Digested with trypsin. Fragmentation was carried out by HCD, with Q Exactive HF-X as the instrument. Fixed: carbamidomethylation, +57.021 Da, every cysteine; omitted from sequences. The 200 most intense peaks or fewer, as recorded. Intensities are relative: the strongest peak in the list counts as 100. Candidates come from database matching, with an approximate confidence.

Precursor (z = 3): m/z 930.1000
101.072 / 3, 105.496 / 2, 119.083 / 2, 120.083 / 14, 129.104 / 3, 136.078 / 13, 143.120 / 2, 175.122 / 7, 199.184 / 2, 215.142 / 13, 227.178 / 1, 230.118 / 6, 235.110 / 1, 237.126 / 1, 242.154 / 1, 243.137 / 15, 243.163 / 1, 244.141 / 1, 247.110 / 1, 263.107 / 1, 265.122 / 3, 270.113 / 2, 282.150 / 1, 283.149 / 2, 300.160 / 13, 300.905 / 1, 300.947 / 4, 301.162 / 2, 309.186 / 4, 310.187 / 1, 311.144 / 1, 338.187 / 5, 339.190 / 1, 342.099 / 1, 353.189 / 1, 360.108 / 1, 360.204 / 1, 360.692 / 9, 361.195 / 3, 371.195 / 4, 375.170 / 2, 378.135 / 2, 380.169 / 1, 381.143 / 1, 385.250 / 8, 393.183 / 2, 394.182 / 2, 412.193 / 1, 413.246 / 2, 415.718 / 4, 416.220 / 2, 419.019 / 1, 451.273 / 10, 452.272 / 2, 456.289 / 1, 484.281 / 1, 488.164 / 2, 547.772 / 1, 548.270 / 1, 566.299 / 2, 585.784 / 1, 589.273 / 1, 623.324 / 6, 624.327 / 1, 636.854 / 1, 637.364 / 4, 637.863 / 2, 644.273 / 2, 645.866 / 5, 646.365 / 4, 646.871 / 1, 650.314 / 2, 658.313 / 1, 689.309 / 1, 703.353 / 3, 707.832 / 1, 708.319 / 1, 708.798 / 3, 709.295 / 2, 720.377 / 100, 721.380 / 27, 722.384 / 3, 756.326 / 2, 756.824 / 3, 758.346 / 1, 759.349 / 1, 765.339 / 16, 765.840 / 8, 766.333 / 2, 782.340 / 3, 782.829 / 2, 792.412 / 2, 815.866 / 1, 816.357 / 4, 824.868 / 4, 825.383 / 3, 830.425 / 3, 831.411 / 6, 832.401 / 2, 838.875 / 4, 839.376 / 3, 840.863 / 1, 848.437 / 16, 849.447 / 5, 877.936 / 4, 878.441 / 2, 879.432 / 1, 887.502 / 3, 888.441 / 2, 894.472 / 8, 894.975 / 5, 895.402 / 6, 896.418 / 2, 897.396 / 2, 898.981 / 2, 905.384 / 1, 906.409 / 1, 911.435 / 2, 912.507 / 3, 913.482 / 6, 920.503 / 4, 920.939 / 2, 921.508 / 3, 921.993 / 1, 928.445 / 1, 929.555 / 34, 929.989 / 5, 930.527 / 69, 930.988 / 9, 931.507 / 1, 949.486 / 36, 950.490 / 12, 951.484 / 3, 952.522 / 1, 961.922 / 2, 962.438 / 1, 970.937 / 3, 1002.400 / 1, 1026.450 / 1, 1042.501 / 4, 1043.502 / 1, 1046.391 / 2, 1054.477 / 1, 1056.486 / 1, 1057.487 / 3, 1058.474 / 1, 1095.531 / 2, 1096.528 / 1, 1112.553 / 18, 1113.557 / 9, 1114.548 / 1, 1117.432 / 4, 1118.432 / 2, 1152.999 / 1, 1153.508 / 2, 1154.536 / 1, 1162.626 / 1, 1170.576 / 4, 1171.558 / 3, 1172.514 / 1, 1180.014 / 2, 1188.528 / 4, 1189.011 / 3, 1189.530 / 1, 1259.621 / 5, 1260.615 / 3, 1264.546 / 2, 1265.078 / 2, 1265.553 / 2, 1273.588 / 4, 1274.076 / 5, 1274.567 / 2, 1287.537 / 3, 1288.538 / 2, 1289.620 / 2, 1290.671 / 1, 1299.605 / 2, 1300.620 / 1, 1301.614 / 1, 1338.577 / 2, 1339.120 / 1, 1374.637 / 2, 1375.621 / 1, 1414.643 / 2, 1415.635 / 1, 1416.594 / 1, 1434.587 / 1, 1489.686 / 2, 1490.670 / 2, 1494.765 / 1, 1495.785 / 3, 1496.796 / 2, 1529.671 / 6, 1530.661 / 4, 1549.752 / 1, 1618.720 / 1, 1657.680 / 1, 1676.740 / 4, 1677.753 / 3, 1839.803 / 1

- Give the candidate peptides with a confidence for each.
  1) IEGIAGNHSYQEDDFYTQPGDLYR	99%

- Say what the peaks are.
  y6 720.377, y8 949.486, y6 isotope 721.380, y9 1112.553, b14++ 765.339, y7 848.437, b2 243.137, imm(F) 120.083, imm(Y) 136.078, a2 215.142, b3 300.160, y8 isotope 950.490, y3 451.273, y6++ 360.692, y9 isotope 1113.557, b14++ isotope 765.840, a4 385.250, y1 175.122, y5 623.324, y7-NH3 831.411, int(TQ) 230.118, b14 1529.671, y2 338.187, y7 isotope 849.447, y10 1259.621, b15 1676.740, b15++ 838.875, y20++ 1188.528, b11 1170.576, y7-H2O++ 415.718, b10 1042.501, b14 isotope 1530.661, y22++ 1273.588, int(EGIA) 371.195, b15 isotope 1677.753, int(YT) 265.122, imm(Q) 101.072, b14-NH3++ 756.824, b15++ isotope 839.376, y10 isotope 1260.615, y6-NH3 703.353, y6++ isotope 361.195, y7-H2O 830.425, b17++ 970.937, y6 2nd isotope 722.384, b12 1299.605, y9-NH3 1095.531, b4 413.246, b17-H2O++ 961.922, int(YTQ-H2O) 375.170, int(FY-CO) 283.149, y4 566.299, b13 1414.643, b14-H2O++ 756.326, y12 1489.686, y22-NH3++ 1265.078, y19++ isotope 1153.508, b8 792.412, int(YTQ) 393.183, int(FYT-H2O) 394.182, y3 isotope 452.272, int(DDF) 378.135, b3 isotope 301.162, b12++ 650.314, int(PGD) 270.113, y7-H2O++ isotope 416.220, y20-NH3++ 1180.014, int(EDD-H2O) 342.099, a5 456.289, int(EDD) 360.108, y9-NH3 isotope 1096.528, b5 484.281, b3-H2O 282.150, int(YT-CO) 237.126, int(FY) 311.144, y13 1618.720, b16 1839.803, int(FYT) 412.193, b2 isotope 244.141, y5 isotope 624.327, b10 isotope 1043.502, int(YT-H2O) 247.110, b11++ 585.784, int(GIA) 242.154, b13 isotope 1415.635, y9-NH3++ 548.270, y19++ 1152.999, y9-H2O++ 547.772, b13++ 707.832, int(DF-CO) 235.110, int(DF) 263.107, y17-H2O++ 1058.474, y2 isotope 339.190, b18-NH3++ 1026.450